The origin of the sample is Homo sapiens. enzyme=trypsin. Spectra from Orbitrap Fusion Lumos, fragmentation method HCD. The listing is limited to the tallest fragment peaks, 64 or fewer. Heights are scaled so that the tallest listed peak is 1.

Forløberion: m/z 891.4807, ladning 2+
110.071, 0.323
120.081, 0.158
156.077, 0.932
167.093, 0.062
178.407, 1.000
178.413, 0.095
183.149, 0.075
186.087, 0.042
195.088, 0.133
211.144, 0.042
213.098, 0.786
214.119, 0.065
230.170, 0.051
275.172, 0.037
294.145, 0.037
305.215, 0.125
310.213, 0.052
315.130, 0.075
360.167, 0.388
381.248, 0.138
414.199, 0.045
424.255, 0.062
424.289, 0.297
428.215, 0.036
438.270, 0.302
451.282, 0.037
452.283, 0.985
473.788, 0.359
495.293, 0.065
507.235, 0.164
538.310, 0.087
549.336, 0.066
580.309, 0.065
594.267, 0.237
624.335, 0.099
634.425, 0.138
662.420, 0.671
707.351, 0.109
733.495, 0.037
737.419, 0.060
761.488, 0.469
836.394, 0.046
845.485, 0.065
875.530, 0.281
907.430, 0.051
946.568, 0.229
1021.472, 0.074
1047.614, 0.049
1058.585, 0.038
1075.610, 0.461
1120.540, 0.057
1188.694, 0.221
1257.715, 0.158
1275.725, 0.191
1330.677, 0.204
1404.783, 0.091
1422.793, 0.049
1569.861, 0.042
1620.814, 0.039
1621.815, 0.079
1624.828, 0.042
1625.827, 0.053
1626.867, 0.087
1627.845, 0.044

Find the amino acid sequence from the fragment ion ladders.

Precursor at m/z 891.4807 and 2+, hence neutral mass 1780.947 Da.

The y-ion series, read from the C-terminus, with a start of 19.018 (water plus a proton):
y1 156.077: +137.059 = H
y2 213.098: +57.021 = G
y3 360.167: +147.069 = F
y4 507.235: +147.068 = F
y5 594.267: +87.032 = S
y6 707.351: +113.084 = L/I
y7 836.394: +129.043 = E
y8 907.430: +71.036 = A
y9 1021.472: +114.042 = N
y10 1120.540: +99.068 = V
y12 1330.677: +210.137 = possibly L/I + P
MH+ exceeds the last y ion by 451.28, corresponding to F with the terminal +304.21

b series (read from the N-terminus; start 1.007, a proton):
b1 452.283: +451.276 = F with the terminal +304.21
b2 549.336: +97.053 = P
b3 662.420: +113.084 = L/I
b4 761.488: +99.068 = V
b5 875.530: +114.042 = N
b6 946.568: +71.038 = A
b7 1075.610: +129.042 = E
b8 1188.694: +113.084 = L/I
b9 1275.725: +87.031 = S
b10 1422.793: +147.068 = F
b11 1569.861: +147.068 = F
Taking water and the last b ion from MH+ leaves 194.08 = possibly G + H

The peptide assignment is (tmtpro)-FPIVNAELSFFGH, for which the calculated mass is 1780.947 Da. The ladders do not distinguish L from I.

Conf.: confident, 99%
Peak labels: 110.071 = immonium H; 120.081 = immonium F; 156.077 = y1+; 183.149 = internal PI-CO; 186.087 = internal NA; 195.088 = y2-H2O+; 211.144 = internal PI; 213.098 = y2+; 214.119 = internal VN; 305.215 = intact tag; 310.213 = internal PIV; 315.130 = internal NAE; 360.167 = y3+; 414.199 = internal VNAE; 424.255 = internal PIVN; 424.289 = a1+; 428.215 = internal NAEL; 452.283 = b1+; 495.293 = internal PIVNA; 507.235 = y4+; 549.336 = b2+; 594.267 = y5+; 624.335 = internal PIVNAE; 634.425 = a3+; 662.420 = b3+; 707.351 = y6+; 733.495 = a4+; 761.488 = b4+; 836.394 = y7+; 875.530 = b5+; 907.430 = y8+; 946.568 = b6+; 1021.472 = y9+; 1047.614 = a7+; 1058.585 = b7-NH3+; 1075.610 = b7+; 1120.540 = y10+; 1188.694 = b8+; 1257.715 = b9-H2O+; 1275.725 = b9+; 1330.677 = y12+; 1404.783 = b10-H2O+; 1422.793 = b10+; 1569.861 = b11+